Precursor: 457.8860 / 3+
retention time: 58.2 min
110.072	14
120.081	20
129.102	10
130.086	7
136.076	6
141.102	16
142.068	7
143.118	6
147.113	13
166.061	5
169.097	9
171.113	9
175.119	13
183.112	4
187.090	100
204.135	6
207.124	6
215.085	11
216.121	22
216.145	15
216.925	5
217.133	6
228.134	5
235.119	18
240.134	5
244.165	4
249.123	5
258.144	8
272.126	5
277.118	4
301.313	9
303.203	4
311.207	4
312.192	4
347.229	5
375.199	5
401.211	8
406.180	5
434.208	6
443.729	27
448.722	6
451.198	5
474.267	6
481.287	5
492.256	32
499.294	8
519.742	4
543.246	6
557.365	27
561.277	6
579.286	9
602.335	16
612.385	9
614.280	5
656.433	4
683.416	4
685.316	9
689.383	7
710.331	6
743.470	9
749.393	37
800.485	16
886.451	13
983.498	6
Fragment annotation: y1 +R at 175.119 | y4 +CGA at 406.180 | y5 +H at 543.246 | y5 2+ at 272.126 | y6 +A at 614.280 | y7 +A at 685.316 | y12 3+ at 434.208 | b2 +AP at 169.097 | y10-H2O 2+ at 519.742 | a2 at 141.102 | H immonium at 110.072 | F immonium at 120.081
Candidates:
1. APFEEIAAHCGAR (prob. 99%)
Mods: none; Molecular formula: C59H90N18O18S; Calculated mass: 1370.6401 Da; Mass error: -2.9 ppm; Explained intensity: 16%; Backbone bonds with an ion: 7 of 12; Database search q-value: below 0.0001; Precursor neutral mass: 1370.636 Da; Residues whose order the peaks leave open: F3-I6, C10-A12
Another precursor seems to contribute: LGSVPLTVK [z=2] - y1 at 147.113 | b2 at 171.113 | b3 at 258.144 | y3 at 347.229 | y5 at 557.365 | y6 at 656.433 | y8 at 800.485

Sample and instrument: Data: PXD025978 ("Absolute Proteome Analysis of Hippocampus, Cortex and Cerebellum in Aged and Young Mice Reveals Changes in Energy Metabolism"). The sample was sourced from Mus musculus. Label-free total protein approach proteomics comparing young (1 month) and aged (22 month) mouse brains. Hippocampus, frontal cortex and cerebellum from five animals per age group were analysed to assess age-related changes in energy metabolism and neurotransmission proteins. Sample details: strain: C57BL/10J; extract: SDS lysate, MED FASP LysC and trypsin digest. Protein digestion was performed with trypsin. Which instrument and fragmentation? Q Exactive HF and HCD.